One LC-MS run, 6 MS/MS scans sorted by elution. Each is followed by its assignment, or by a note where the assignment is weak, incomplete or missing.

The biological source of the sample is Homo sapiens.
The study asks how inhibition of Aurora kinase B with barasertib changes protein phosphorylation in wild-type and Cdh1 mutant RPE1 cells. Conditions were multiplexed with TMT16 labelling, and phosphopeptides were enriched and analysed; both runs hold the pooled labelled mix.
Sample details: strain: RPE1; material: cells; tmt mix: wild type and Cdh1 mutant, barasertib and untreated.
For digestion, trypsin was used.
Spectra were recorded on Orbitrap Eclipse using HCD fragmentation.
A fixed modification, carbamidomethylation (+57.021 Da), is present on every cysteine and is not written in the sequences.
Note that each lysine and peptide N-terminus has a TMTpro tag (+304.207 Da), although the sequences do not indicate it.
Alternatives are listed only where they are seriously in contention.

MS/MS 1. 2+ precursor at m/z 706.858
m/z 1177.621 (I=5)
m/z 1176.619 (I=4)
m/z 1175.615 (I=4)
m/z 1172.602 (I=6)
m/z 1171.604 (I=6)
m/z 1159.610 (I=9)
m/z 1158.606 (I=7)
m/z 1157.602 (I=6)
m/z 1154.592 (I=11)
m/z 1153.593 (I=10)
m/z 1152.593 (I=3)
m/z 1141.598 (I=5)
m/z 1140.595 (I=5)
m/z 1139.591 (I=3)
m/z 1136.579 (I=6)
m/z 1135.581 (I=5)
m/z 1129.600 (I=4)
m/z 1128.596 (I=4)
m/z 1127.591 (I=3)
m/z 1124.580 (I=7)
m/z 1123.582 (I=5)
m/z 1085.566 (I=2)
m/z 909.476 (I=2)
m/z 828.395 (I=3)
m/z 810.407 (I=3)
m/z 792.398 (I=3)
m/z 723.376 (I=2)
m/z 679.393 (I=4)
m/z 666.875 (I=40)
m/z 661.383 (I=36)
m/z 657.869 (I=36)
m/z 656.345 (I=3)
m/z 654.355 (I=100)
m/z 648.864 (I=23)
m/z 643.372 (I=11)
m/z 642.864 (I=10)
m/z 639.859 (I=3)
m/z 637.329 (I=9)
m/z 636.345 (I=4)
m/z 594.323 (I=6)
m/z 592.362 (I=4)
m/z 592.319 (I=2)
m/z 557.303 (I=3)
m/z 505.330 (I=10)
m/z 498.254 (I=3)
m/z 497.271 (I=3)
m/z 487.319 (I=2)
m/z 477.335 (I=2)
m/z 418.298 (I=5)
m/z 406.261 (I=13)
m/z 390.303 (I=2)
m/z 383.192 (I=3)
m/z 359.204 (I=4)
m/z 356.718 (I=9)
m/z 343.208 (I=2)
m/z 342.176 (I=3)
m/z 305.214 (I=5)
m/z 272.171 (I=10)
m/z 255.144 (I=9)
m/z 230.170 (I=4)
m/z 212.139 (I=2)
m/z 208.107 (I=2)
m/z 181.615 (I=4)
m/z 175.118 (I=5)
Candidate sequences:
* TVSS(+79.97)PPTSPR (confidence 99%)
Mods: phosphorylation on S4 | Precursor neutral mass: 1411.701 Da
Fragment annotation:
y1	175.118
y2-NH3	255.144
y2	272.171
tag ion	305.214
y3-NH3	342.176
y3	359.204
internal PPTS	383.192
b1	406.261
a2	477.335
b2-H2O	487.319
b2	505.330
y5	557.303
b3	592.362
y6-H2O	636.345
y6-NH3	637.329
y6	654.355
precursor-H3PO4 2+	657.869
b4-H3PO4	661.383
y7-H3PO4	723.376
y8-H3PO4	810.407
y9-H3PO4	909.476

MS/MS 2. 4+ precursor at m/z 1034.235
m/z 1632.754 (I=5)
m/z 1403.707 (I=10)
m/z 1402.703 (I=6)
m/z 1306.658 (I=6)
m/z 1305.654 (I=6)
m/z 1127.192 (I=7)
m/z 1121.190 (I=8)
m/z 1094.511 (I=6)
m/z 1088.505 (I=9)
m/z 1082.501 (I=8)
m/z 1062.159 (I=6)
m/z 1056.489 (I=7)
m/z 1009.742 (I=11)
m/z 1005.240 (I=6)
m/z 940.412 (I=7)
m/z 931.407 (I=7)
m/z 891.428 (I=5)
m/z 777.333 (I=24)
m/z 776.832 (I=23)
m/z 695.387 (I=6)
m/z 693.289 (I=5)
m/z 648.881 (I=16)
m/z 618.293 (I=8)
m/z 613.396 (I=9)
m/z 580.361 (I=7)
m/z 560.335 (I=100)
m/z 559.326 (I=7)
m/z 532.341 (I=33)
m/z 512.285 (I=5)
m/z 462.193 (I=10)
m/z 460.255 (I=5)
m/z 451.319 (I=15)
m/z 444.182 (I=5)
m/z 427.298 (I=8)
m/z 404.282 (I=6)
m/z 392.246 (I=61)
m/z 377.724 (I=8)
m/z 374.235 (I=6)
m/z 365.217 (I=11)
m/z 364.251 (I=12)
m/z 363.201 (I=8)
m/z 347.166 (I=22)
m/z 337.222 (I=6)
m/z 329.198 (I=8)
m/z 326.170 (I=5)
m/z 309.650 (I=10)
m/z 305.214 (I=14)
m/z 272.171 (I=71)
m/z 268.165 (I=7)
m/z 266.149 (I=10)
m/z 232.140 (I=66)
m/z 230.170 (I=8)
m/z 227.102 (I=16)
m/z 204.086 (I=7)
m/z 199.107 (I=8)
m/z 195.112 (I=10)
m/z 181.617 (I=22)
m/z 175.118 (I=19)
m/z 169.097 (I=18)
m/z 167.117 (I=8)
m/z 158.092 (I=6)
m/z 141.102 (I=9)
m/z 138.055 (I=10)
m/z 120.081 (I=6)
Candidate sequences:
* SPAPPPPAVFPAARPEPGDGLSS(+79.97)PAGGSYETGDRDDGR with an M+2 precursor (confidence 50%)
* SPAPPPPAVFPAARPEPGDGLS(+79.97)SPAGGSYETGDRDDGR with an M+2 precursor (confidence 5%)
Precursor neutral mass: 4132.911 Da (M+2 peak)
Fragment annotation for the first candidate:
Imm-F	120.081
internal PA-CO	141.102
y1-NH3	158.092
internal PP-CO	167.117
internal PA	169.097
y1	175.118
internal PP	195.112
internal PE-CO	199.107
internal PE	227.102
y2	232.140
internal PAP	266.149
internal PAV	268.165
tag ion	305.214
y5 2+	309.650
y3	347.166
internal PAPP	363.201
a1	364.251
internal PPAV	365.217
b1	392.246
y4-H2O	444.182
internal PAPPP	460.255
y4	462.193
internal PPAVF	512.285
a3	532.341
internal PPPPAV	559.326
b3	560.335
y5	618.293
y15 2+	776.832
y15 2+ isotope	777.333

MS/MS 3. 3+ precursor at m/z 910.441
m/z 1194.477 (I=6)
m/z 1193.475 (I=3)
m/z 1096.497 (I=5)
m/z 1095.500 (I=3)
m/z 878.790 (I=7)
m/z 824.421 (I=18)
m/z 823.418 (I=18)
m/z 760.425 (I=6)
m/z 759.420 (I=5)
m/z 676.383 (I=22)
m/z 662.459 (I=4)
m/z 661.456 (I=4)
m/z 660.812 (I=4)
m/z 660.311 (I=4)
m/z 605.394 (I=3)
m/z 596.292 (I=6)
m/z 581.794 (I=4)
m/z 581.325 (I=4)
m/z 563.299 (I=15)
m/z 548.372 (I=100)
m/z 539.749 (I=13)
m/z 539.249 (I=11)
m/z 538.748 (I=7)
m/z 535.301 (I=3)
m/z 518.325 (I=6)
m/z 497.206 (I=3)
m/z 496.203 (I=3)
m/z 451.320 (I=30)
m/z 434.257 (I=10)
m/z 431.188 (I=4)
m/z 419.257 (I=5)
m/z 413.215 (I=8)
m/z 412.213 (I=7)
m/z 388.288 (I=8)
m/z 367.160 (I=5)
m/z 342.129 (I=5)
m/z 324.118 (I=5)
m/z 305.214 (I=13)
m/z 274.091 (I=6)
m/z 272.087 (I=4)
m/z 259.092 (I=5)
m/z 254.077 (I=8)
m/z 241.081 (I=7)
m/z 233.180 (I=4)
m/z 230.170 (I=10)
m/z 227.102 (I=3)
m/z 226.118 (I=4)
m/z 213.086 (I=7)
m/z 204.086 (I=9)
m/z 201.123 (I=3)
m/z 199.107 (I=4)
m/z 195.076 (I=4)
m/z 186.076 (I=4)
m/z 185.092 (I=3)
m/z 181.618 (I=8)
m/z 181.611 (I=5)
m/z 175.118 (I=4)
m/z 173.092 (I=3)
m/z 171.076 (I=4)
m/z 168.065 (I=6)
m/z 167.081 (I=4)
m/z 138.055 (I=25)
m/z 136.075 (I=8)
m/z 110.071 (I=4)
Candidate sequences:
* EELM(+15.99)SSDLEETAGS(+79.97)TSIPK with an M+1 precursor (confidence 20%)
* EELM(+15.99)SSDLEETAGSTS(+79.97)IPK with an M+1 precursor (confidence 20%)
* EELM(+15.99)SSDLEETAGST(+79.97)SIPK with an M+1 precursor (confidence 15%)
* EELM(+15.99)SS(+79.97)DLEETAGSTSIPK with an M+1 precursor (confidence 10%)
Precursor neutral mass: 2728.301 Da (M+1 peak)
Fragment annotation for the first candidate:
tag ion	305.214
b1	434.257
y1	451.320
a2	535.301
y2	548.372
b2	563.299
y3	661.456
y3 isotope	662.459
b3	676.383
b4-CH4SO	759.420
b4-CH4SO isotope	760.425
b4	823.418
b4 isotope	824.421

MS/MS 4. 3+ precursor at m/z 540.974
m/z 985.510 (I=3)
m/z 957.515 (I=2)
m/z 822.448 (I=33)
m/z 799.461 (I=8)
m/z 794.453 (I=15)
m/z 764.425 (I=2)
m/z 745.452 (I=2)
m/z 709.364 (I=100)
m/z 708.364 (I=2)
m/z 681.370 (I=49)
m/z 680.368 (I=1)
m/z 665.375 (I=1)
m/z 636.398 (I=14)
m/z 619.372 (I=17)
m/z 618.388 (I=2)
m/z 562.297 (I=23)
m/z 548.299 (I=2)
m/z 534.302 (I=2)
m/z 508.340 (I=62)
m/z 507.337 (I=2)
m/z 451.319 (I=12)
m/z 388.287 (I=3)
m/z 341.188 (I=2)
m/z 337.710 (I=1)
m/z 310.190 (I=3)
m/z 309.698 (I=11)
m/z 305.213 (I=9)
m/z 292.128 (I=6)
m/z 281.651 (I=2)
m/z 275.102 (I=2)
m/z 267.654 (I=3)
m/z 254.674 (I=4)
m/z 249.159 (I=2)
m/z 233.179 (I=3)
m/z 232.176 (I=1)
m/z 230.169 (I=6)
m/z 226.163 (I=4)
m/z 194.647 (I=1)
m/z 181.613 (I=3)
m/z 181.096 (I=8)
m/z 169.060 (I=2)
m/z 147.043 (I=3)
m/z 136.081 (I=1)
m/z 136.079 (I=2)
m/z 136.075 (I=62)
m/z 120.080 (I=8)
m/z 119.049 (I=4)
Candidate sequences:
* MS(-18.01)GFIYQGK (confidence 85%)
Mods: dehydration on S2 | Precursor neutral mass: 1619.900 Da
Fragment annotation:
Imm-F	120.080
Imm-Y	136.075
y1 2+	226.163
y2 2+	254.674
internal YQ	292.128
tag ion	305.213
y3-NH3 2+	310.190
y1	451.319
y2	508.340
a3	534.302
b3	562.297
y3-H2O	618.388
y3-NH3	619.372
y3	636.398
a4	681.370
b4	709.364
a5	794.453
y4	799.461
b5	822.448
a6	957.515
b6	985.510

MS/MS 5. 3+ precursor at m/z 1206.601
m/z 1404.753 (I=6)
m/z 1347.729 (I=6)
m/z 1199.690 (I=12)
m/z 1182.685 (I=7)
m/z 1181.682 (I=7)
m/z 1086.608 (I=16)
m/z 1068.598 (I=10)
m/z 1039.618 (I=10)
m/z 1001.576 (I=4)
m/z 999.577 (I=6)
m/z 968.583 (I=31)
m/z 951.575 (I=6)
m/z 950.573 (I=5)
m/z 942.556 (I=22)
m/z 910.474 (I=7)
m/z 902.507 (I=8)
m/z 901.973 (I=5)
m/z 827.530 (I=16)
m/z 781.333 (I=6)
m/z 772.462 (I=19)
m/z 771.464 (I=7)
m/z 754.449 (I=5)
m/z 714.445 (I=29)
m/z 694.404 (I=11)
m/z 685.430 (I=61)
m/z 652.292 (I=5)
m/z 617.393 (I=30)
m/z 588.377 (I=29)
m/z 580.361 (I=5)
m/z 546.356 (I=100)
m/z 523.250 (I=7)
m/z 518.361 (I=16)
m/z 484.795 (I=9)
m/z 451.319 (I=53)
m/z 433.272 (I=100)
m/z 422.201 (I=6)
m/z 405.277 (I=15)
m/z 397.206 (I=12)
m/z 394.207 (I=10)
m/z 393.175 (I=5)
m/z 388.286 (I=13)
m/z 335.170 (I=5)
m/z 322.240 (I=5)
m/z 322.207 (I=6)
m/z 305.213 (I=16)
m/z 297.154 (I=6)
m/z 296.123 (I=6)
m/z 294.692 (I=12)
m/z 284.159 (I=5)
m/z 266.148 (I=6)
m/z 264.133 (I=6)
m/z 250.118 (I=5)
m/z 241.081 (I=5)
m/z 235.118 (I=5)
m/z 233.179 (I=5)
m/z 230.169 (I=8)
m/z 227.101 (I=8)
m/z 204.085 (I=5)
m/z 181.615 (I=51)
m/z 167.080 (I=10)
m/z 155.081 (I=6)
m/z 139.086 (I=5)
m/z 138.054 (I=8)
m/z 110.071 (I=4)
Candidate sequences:
* QLPALDGSLM(+15.99)GPES(+79.97)PPAQEEEAPVSPHK with an M+2 precursor (confidence 99%)
Mods: oxidation on M10 and phosphorylation on S14 | Precursor neutral mass: 3616.781 Da (M+2 peak)
Fragment annotation:
Imm-H	110.071
internal GP	155.081
internal PE	227.101
internal PH	235.118
internal PPA	266.148
internal PVS	284.159
y2 2+	294.692
internal PAQ	297.154
tag ion	305.213
internal PPAQ	394.207
internal PALD	397.206
a1	405.277
b1	433.272
y1	451.319
y6 2+	484.795
a2	518.361
internal PPAQE	523.250
b2	546.356
y2	588.377
internal PPAQEE	652.292
y3	685.430
b4	714.445
y4-H2O	754.449
y4	772.462
b5	827.530
y14 2+	910.474
b6	942.556
y6-H2O	950.573
y6-H2O isotope	951.575
y6	968.583
b7	999.577
y7	1039.618
b8-H2O	1068.598
b8	1086.608
b9-H2O	1181.682
b9-H2O isotope	1182.685
b9	1199.690

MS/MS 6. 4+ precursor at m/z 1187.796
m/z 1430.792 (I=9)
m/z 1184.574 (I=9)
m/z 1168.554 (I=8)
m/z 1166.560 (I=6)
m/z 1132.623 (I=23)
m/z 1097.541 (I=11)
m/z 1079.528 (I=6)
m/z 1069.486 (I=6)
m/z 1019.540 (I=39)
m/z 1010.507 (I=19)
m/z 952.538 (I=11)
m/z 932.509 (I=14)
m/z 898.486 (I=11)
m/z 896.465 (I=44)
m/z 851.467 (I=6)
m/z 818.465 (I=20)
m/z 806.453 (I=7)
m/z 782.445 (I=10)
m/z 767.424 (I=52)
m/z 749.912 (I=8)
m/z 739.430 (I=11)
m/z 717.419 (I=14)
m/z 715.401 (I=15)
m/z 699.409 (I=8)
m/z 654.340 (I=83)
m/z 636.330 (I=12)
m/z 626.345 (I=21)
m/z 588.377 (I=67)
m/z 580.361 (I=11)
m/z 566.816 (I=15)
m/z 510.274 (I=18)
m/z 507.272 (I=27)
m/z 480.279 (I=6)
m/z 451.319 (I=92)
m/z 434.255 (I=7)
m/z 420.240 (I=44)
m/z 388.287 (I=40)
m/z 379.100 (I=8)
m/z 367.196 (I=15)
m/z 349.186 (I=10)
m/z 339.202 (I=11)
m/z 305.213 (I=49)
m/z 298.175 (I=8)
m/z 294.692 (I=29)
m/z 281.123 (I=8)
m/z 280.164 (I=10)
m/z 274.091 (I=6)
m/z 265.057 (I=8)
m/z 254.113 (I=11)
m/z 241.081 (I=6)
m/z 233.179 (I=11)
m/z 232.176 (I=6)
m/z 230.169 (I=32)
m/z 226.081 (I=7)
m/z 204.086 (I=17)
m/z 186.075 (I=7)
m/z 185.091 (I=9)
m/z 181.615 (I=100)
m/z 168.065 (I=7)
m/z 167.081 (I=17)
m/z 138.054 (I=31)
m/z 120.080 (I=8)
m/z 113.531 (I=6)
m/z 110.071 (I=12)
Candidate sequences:
* DSFIENSSSNCTS(+79.97)GS(+79.97)SKPNSPSIS(+79.97)PSILSNTEHK (confidence 40%)
* DSFIENSSSNCT(+79.97)S(+79.97)GSSKPNSPSIS(+79.97)PSILSNTEHK (confidence 25%)
* DSFIENSSSNCT(+79.97)SGS(+79.97)SKPNSPSIS(+79.97)PSILSNTEHK (confidence 25%)
Precursor neutral mass: 4747.155 Da
Fragment annotation for the first candidate:
Imm-H	110.071
Imm-F	120.080
internal SP-H2O	167.081
internal SP	185.091
internal S(+79.97)P	265.057
internal PSI-H2O	280.164
y2 2+	294.692
internal PSI	298.175
tag ion	305.213
b1	420.240
y1	451.319
b2	507.272
y6 2+	510.274
y7 2+	566.816
y2	588.377
a3	626.345
b3-H2O	636.330
b3	654.340
y3-H2O	699.409
y10 2+	715.401
y3	717.419
a4	739.430
y11-H3PO4 2+	749.912
b4	767.424
y12-H3PO4 2+	806.453
y4	818.465
b5	896.465
y5	932.509
b6	1010.507
y6	1019.540
b7-H2O	1079.528
b7	1097.541
y7	1132.623
b8-H2O	1166.560
b8	1184.574